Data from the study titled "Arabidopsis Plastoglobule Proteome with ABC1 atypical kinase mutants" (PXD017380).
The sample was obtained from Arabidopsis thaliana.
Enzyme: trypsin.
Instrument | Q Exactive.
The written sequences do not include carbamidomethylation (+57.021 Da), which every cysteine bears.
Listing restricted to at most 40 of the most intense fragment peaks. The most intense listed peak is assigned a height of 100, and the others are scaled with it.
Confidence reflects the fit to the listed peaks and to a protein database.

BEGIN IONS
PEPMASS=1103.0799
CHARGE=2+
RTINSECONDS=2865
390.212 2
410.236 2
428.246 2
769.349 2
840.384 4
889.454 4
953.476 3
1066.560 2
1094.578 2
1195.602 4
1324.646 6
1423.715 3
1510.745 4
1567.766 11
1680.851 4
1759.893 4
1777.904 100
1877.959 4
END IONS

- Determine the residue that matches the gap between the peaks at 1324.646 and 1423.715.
  Gap of 99.069 observed, consistent with residue mass 99.068 for valine (V).

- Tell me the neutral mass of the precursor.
  Result 2204.145 Da; calc: (m/z − 1.00728) × 2.

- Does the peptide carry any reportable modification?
  Negative.

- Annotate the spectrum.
  - y3+ +SQR, 390.212
- y6+ +TYD, 769.349
- y7+ +A, 840.384
- y8+ +L, 953.476
- y9+ +L, 1066.560
- y10+ +E, 1195.602
- y11+ +E, 1324.646
- y12+ +V, 1423.715
- y13+ +S, 1510.745
- y14+ +G, 1567.766
- y15+ +L, 1680.851
- y16+ +P, 1777.904
- y16++, 889.454
- b4+, 428.246
- y16-H2O+, 1759.893
- b4-H2O+, 410.236
- p-NH3++, 1094.578

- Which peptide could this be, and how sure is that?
  QSLVPLGSVEELLATYDSQR
P(correct): 99%

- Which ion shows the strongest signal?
  The peak at m/z 1777.904 is the ion y16+, which here means the last 16 residues (PLGSVEELLATYDSQR), charge 1+.

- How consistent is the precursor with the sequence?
  That is an error of +5.8 ppm, since the calculated m/z is 1103.0735.

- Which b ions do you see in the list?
  b4.